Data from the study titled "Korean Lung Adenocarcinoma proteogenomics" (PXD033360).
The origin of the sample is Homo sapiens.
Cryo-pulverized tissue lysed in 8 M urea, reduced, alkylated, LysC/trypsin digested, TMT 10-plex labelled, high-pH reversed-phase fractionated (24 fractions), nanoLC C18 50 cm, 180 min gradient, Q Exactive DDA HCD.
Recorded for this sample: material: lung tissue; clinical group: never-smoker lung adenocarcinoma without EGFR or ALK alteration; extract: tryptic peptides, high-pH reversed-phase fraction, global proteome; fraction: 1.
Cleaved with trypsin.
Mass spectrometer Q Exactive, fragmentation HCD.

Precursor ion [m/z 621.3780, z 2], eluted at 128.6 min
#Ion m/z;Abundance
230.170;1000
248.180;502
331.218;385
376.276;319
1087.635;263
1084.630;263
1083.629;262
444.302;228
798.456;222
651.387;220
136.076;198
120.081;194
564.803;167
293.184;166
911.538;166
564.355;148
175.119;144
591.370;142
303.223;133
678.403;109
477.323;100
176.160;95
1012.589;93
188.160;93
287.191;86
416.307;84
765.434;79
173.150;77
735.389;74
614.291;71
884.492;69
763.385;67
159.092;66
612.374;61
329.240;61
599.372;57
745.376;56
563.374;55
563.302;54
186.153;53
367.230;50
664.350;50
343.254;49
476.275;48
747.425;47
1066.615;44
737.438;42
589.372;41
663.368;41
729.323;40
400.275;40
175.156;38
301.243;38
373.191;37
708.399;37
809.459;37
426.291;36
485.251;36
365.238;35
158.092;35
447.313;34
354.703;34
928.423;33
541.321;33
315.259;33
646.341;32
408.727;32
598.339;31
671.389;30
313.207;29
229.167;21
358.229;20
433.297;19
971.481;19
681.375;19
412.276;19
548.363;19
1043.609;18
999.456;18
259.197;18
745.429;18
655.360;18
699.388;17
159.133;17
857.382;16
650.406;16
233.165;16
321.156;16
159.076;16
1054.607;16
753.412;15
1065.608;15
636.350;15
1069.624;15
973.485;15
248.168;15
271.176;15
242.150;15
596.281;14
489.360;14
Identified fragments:
  230.170 tag ion
  331.218 b1
  376.276 y1
  444.302 b2
  798.456 y5
  651.387 y4
  120.081 imm(F)
  911.538 y6
  564.355 y3
  591.370 b3
  303.223 a1
  678.403 b4
  477.323 y2
  416.307 a2
  765.434 b5
  612.374 p-H2O++
  563.374 a3
  747.425 b5-H2O
  737.438 a5
  426.291 b2-H2O
  650.406 a4
Top hit: (tmt)-TLFSSTK(tmt) (prob. 35%); (tmt)-TLSFSTK(tmt) (prob. 35%)